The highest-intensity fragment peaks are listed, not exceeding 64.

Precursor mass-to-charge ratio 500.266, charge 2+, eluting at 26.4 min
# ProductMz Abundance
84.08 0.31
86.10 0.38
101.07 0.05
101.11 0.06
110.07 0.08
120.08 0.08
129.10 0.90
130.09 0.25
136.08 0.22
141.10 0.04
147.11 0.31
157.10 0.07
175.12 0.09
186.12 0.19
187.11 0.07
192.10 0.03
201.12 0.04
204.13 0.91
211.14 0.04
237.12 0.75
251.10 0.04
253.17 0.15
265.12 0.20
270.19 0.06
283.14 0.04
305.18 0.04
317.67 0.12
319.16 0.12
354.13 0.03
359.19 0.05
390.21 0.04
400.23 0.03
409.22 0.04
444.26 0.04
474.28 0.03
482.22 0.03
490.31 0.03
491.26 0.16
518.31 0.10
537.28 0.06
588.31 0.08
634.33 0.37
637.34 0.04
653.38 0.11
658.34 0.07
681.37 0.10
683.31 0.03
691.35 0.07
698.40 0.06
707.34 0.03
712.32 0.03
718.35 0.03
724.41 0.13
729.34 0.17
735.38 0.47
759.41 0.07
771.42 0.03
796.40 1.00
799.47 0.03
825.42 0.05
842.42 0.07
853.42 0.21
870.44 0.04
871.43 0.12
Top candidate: IRFTYDGK
Chance of being right: 99%
Mods: none
Calculated mass: 998.5185 Da
Backbone bonds with an ion: 5 of 7
Precursor neutral mass: 998.517 Da
Ions assigned: 147.11: y1, 204.13: y2, 319.16: y3, 482.22: y4, 270.19: b2, 518.31: b4, 681.37: b5, 796.40: b6, 853.42: b7, 129.10: y1-H2O, 130.09: y1-NH3, 186.12: y2-H2O, 187.11: y2-NH3, 712.32: y6-H2O, 253.17: b2-NH3, 400.23: b3-NH3, 490.31: a4, 653.38: a5, 825.42: a7, 491.26: prec-H2O++, 84.08: Imm-K-NH3, 86.10: Imm-L/I, 101.11: Imm-K, 120.08: Imm-F, 136.08: Imm-Y
Another precursor seems to contribute: TYTPQSFR [z=2] - 175.12: y1, 265.12: b2, 409.22: y3, 537.28: y4, 634.33: y5, 735.38: y6

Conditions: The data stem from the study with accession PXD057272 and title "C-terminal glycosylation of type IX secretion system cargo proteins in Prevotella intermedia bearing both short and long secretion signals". The sample was taken from Prevotella intermedia ATCC 25611 = DSM 20706. Sample details: strain: ATCC 25611; medium: brain-heart infusion and tryptic soy broth with hemin, vitamin K and cysteine; time: 24 h growth. The proteins underwent trypsin digestion. Instrument | Orbitrap Fusion Lumos.